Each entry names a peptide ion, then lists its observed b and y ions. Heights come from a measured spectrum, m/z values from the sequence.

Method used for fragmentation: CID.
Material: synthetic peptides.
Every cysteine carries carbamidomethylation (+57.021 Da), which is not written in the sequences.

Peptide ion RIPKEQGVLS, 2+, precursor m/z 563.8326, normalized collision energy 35
```text
  219.134|135 "y2"
  270.192|640 "b2"
  312.695|67 "b5++"
  318.202|11 "y3"
  367.245|90 "b3"
  375.224|22 "y4"
  376.724|90 "b6++"
  405.235|56 "b7++"
  429.240|34 "y8++"
  454.769|427 "b8++"
  485.782|56 "y9++"
  495.340|258 "b4"
  503.282|595 "y5"
  511.311|999 "b9++"
  624.383|258 "b5"
  632.325|22 "y6"
  752.441|629 "b6"
  760.420|11 "y7"
  809.463|56 "b7"
  857.473|180 "y8"
  908.531|270 "b8"
  970.557|45 "y9"
  1021.615|22 "b9"
```

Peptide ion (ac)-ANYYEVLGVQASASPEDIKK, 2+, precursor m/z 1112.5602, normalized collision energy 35
```text
  388.292|60 "y3"
  391.161|410 "b3"
  503.319|60 "y4"
  554.225|450 "b4"
  665.354|30 "y13++"
  683.267|689 "b5"
  721.896|20 "y14++"
  729.414|300 "y6"
  771.430|40 "y15++"
  782.336|619 "b6"
  816.446|230 "y7"
  835.952|10 "y16++"
  887.483|120 "y8"
  895.420|250 "b7"
  917.483|60 "y17++"
  952.441|310 "b8"
  974.515|300 "y9"
  999.015|20 "y18++"
  1045.552|330 "y10"
  1051.510|150 "b9"
  1056.036|70 "y19++"
  1173.611|280 "y11"
  1250.605|170 "b11"
  1272.679|210 "y12"
  1329.701|999 "y13"
  1442.785|440 "y14"
  1495.706|10 "b14"
  1541.853|140 "y15"
  1670.896|80 "y16"
  1833.959|30 "y17"
```

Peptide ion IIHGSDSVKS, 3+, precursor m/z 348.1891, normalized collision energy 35
```text
  106.050|48 "y1"
  211.132|95 "b4++"
  227.175|24 "b2"
  234.145|71 "y2"
  254.648|24 "b5++"
  312.161|380 "b6++"
  333.213|238 "y3"
  340.167|24 "y7++"
  364.234|48 "b3"
  408.696|166 "y8++"
  420.245|238 "y4"
  421.256|71 "b4"
  465.238|999 "y9++"
  469.259|48 "b9++"
  535.272|48 "y5"
  623.315|48 "b6"
  679.326|24 "y7"
```

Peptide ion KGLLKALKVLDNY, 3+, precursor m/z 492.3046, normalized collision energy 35
```text
  182.081|120 "y1"
  296.124|40 "y2"
  306.216|10 "b6++"
  362.758|40 "b7++"
  411.151|50 "y3"
  412.292|50 "b4"
  426.805|160 "b8++"
  432.745|120 "y7++"
  468.263|30 "y8++"
  476.339|20 "b9++"
  524.235|60 "y4"
  532.881|160 "b10++"
  540.387|70 "b5"
  588.853|20 "y10++"
  590.395|220 "b11++"
  611.424|10 "b6"
  623.304|30 "y5"
  647.416|999 "b12++"
  673.906|200 "y12++"
  724.508|20 "b7"
  751.398|20 "y6"
  864.483|20 "y7"
  935.520|20 "y8"
```

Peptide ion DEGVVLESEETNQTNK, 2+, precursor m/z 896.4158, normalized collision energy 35
```text
  261.156|20 "y2"
  302.098|140 "b3"
  362.203|190 "y3"
  401.167|250 "b4"
  482.223|70 "y8++"
  490.262|120 "y4"
  500.235|220 "b5"
  604.305|350 "y5"
  613.319|240 "b6"
  696.336|50 "y12++"
  705.353|390 "y6"
  742.362|360 "b7"
  745.870|20 "y13++"
  774.381|80 "y14++"
  829.394|180 "b8"
  834.395|390 "y7"
  838.902|90 "y15++"
  958.436|120 "b9"
  963.438|300 "y8"
  1050.470|999 "y9"
  1087.479|200 "b10"
  1179.512|679 "y10"
  1188.527|200 "b11"
  1292.596|709 "y11"
  1302.570|120 "b12"
  1391.665|470 "y12"
  1430.628|160 "b13"
  1531.676|80 "b14"
  1645.719|50 "b15"
```

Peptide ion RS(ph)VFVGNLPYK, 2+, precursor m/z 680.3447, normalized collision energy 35
```text
  310.176|100 "y2"
  324.107|90 "b2"
  407.229|999 "y3"
  423.175|20 "b3"
  477.234|40 "b8++"
  520.313|180 "y4"
  525.760|30 "b9++"
  570.244|140 "b4"
  602.294|30 "y10++"
  607.292|30 "b10++"
  634.356|90 "y5"
  669.312|260 "b5"
  691.377|350 "y6"
  726.333|30 "b6"
  790.446|210 "y7"
  840.376|150 "b7"
  937.514|190 "y8"
  953.460|619 "b8"
  1036.583|190 "y9"
  1050.513|20 "b9"
  1203.581|20 "y10"
  1213.577|120 "b10"
```

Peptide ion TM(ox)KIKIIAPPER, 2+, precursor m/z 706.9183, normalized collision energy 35
```text
  249.090|67 "b2"
  377.185|100 "b3"
  401.214|33 "y3"
  462.287|33 "y8++"
  490.269|300 "b4"
  498.267|999 "y4"
  518.829|100 "y9++"
  569.304|566 "y5"
  582.877|300 "y10++"
  618.364|100 "b5"
  656.394|67 "y11++"
  682.388|733 "y6"
  731.448|133 "b6"
  795.472|733 "y7"
  844.532|233 "b7"
  915.570|500 "b8"
  923.567|866 "y8"
  1036.651|333 "y9"
  1164.746|100 "y10"
  1238.718|67 "b11"
```